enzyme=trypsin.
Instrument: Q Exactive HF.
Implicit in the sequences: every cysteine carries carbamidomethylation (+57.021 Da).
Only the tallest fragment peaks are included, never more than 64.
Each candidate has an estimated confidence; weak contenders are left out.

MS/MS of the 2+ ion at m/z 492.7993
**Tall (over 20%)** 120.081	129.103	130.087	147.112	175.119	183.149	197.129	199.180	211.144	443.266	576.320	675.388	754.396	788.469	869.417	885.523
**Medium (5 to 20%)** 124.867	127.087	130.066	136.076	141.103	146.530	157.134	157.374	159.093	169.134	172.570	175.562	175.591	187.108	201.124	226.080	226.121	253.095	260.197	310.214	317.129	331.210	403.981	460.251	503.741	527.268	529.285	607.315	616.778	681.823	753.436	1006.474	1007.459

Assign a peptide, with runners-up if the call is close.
{"VPLVGCVLK": 0.99}

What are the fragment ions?
147.112 = y1, 260.197 = y2, 576.320 = y5, 675.388 = y6, 788.469 = y7, 885.523 = y8, 443.266 = y8++, 197.129 = b2, 310.214 = b3, 129.103 = y1-H2O, 130.087 = y1-NH3, 169.134 = a2, 317.129 = internal-VGC, 527.268 = internal-PLVGC

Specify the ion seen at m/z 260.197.
mz=260.197; ion=y2; description=the last 2 residues (LK), charge 1+